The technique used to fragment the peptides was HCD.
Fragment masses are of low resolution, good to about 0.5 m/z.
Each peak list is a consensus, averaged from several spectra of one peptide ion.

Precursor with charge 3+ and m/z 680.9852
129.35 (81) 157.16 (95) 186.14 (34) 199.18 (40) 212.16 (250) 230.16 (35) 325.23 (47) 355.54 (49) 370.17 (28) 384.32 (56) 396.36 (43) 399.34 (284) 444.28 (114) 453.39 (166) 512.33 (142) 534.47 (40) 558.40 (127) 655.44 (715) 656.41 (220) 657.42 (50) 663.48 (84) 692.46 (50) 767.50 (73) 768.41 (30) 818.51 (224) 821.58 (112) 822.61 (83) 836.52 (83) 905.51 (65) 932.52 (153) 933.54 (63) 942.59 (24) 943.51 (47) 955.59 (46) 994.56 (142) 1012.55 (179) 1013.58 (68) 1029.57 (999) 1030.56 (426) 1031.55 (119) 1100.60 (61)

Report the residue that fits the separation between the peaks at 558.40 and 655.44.
The interval measures 97.04 and matches proline (P), residue mass 97.05.

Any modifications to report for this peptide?
The answer is no.

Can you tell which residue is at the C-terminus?
Arginine, R.

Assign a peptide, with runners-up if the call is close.
IHSSSPTGSSAPNYPGYYR
Probability correct: 99%

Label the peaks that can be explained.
{"y1-H2O": 157.16, "b8++": 384.32, "b5": 512.33, "y4": 558.40, "y5": 655.44, "y5 isotope": 656.41, "b7-H2O": 692.46, "b8": 767.50, "b8 isotope": 768.41, "y6": 818.51, "b9-H2O": 836.52, "y7": 932.52, "y7 isotope": 933.54, "y18-H2O++": 955.59, "b11-H2O": 994.56, "b11": 1012.55, "b11 isotope": 1013.58, "y8": 1029.57, "y8 isotope": 1030.56, "y9": 1100.60}

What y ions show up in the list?
y4, y5, y6, y7, y8 and y9.